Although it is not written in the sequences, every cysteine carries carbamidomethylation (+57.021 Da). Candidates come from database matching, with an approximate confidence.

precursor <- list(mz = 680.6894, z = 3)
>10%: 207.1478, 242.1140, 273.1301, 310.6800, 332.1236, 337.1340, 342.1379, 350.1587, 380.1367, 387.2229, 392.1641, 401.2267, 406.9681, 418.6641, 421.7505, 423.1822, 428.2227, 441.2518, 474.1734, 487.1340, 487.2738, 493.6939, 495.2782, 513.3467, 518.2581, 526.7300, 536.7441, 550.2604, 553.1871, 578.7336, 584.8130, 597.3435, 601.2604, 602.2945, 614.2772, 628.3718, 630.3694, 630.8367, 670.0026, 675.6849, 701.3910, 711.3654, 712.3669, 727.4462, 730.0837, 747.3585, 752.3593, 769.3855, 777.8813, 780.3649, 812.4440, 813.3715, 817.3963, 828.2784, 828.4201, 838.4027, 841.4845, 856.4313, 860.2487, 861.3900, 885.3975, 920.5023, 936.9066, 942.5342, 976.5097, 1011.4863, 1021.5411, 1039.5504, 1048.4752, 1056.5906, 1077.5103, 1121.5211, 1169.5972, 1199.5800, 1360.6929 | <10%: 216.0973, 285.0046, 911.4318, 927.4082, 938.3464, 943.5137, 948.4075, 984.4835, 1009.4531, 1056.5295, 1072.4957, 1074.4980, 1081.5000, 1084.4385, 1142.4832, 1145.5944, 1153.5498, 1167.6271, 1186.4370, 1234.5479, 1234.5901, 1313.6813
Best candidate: M[Oxidation]ILIQD[Dehydrated]GSQNTNVDKPLR
Confidence: 70%
Also possible: M[Oxidation]ILIQDGS[Dehydrated]QNTNVDKPLR, 10%; anything else, 20%
Precursor neutral mass: 2039.046 Da
Interpreted peaks (top candidate): [(841.4845, "y7"), (513.3467, "y4"), (712.3669, "b6"), (838.4027, "b8-H2O"), (769.3855, "b7"), (1039.5504, "y9-NH3"), (628.3718, "y5"), (727.4462, "y6"), (828.4201, "b15^2"), (597.3435, "b5-H2O"), (1199.5800, "b11"), (856.4313, "b8"), (1056.5906, "y9"), (942.5342, "y8"), (752.3593, "b7-NH3"), (984.4835, "b9"), (1081.5000, "b10-NH3"), (1167.6271, "y10-NH3")]

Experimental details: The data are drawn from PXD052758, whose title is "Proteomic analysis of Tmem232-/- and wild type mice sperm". This one is from Mus musculus. Sample conditions: material: sperm from caudal epididymis; time: 8 weeks old; multiplexed genotypes: Tmem232 knockout and wild type. The proteins were cleaved with trypsin. MS instrument: timsTOF Pro. These are deconvoluted peaks, so an ion of higher charge, the precursor included, can appear at its 1+ m/z.